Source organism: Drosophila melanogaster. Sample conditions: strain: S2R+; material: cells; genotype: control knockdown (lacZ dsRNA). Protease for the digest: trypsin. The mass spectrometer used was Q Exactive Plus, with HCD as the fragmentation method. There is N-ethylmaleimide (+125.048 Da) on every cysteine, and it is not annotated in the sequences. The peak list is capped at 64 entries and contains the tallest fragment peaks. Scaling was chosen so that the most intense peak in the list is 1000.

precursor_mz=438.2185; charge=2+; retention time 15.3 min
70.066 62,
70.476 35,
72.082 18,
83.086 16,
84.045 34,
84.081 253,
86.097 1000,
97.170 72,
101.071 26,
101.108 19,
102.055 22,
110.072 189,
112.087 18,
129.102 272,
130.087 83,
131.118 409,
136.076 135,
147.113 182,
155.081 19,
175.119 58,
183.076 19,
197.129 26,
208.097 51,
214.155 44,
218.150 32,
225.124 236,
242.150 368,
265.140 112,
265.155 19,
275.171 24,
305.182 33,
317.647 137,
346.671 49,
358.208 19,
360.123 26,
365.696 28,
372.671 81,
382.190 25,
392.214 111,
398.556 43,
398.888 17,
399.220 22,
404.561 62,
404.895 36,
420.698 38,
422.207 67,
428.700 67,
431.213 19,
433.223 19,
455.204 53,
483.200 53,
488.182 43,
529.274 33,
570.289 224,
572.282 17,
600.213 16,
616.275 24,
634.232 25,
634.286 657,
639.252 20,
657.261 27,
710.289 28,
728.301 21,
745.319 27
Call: LQPDM[Oxidation]QK, highly likely
Monoisotopic mass: 874.4219 Da | Precursor error: +0.7 ppm | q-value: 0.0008 | Order taken from the database: L1-Q2, P3-D4
Labelled peaks: 86.097 [Imm-L/I], 634.286 [y5+], 242.150 [b2+], 129.102 [y1-H2O+], 84.081 [Imm-K-NH3], 225.124 [b2-NH3+], 570.289 [y5-CH4SO+], 147.113 [y1+], 317.647 [y5++], 130.087 [y1-NH3+], 372.671 [y6-H2O++], 422.207 [y3+], 70.066 [Imm-P], 214.155 [a2+], 488.182 [internal QPDM[Oxidation]], 84.045 [Imm-Q-NH3], 745.319 [y6-NH3+], 360.123 [internal PDM[Oxidation]], 101.071 [Imm-Q], 275.171 [y2+], 616.275 [y5-H2O+], 358.208 [y3-CH4SO+], 101.108 [Imm-K]